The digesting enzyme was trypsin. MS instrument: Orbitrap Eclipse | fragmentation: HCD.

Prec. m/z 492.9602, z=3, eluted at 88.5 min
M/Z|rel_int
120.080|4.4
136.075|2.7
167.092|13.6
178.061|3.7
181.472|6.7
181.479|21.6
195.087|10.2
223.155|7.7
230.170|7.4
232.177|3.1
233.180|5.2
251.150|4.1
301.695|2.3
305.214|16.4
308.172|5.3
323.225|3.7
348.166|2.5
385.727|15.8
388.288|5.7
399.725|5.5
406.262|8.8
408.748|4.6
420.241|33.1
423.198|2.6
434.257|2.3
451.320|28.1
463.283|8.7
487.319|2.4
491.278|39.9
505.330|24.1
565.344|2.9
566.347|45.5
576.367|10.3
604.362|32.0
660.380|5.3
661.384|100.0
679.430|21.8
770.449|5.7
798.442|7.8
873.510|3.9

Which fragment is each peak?
167.09	int GH-CO
195.09	int GH
223.16	int HI-CO
251.15	int HI
305.21	tag ion
308.17	int LGH
399.73	b5++
408.75	y4++
420.24	b1
423.20	int GHID
451.32	y1
463.28	a2
491.28	b2
566.35	y2
576.37	a3
604.36	b3
661.38	b4
679.43	y3
770.45	a5
798.44	b5
873.51	y5

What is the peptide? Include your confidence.
1. [+304.2071]-N[+0.9840]ALGHIDK[+304.2071] (99%)